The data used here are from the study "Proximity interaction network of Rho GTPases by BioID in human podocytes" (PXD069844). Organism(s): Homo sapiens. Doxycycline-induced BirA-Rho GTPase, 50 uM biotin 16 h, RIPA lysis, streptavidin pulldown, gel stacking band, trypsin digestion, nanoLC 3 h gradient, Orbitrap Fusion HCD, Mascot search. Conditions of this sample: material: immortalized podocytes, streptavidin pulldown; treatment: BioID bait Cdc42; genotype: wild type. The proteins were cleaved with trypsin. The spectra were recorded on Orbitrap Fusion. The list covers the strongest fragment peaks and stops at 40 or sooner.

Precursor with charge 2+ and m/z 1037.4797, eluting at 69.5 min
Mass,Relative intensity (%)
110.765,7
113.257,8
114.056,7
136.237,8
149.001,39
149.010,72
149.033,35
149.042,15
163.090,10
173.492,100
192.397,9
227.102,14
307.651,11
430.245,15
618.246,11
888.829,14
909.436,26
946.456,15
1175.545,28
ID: GAEPETGSAVSAAQC[Carboxymethyl]QVGPTR (confidence 60%) / another sequence or form (confidence 40%)
Precursor neutral mass: 2072.945 Da
Assigned peaks: y11 (1175.545), y8 (946.456), y4 (430.245)